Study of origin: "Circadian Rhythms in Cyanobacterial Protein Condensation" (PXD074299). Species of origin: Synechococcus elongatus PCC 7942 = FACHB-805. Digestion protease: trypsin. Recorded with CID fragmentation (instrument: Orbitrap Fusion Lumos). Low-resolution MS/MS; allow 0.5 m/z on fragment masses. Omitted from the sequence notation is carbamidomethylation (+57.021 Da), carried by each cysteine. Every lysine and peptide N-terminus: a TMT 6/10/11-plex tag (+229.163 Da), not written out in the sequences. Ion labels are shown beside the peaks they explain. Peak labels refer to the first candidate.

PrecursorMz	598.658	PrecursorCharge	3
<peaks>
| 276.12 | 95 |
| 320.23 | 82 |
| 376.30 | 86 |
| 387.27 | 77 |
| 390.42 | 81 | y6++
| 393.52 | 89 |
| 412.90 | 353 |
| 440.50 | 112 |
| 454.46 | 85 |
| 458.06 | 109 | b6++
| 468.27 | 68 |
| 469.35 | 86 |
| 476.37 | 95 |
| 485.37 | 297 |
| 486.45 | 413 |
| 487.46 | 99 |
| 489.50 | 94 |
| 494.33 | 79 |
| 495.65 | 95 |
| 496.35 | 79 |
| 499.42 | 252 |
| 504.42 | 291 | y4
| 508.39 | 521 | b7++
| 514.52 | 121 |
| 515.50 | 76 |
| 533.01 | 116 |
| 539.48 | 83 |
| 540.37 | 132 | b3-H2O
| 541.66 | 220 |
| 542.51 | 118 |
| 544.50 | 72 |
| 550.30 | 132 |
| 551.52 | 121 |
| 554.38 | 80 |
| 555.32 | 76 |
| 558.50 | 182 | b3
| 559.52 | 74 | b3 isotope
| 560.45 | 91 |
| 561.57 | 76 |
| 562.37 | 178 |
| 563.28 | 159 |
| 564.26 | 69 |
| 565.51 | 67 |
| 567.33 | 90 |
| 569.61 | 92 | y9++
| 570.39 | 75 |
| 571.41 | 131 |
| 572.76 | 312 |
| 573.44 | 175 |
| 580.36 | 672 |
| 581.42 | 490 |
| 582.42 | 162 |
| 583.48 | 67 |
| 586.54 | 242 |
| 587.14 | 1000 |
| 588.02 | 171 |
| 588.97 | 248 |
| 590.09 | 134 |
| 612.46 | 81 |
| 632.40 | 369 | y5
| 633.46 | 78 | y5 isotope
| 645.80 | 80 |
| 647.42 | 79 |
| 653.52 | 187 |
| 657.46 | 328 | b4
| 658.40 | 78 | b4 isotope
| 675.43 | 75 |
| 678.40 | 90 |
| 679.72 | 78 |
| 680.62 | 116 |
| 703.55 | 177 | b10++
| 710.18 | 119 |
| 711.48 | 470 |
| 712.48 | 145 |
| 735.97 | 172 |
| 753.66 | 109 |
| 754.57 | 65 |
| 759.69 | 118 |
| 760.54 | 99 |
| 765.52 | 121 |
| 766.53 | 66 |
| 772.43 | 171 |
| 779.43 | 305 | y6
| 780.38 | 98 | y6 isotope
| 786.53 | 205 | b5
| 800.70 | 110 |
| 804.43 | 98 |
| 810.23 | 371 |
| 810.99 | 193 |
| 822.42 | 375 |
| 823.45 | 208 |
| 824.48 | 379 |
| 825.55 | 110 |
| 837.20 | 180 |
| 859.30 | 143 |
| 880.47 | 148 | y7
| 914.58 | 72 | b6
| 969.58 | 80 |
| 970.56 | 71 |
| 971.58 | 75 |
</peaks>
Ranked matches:
* LQSVEQTFQDLTR (prob. 99%)
Modifications: only the fixed ones
Formula: C75[13C]4H129N20[15N]O26
Intensity explained: 20%
Cleavages seen: 8 of 12
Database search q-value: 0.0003
Protein match: Peptide chain release factor 1 (prfA, Q31L36)
Residues the ladder does not order: L1-S3, L11-R13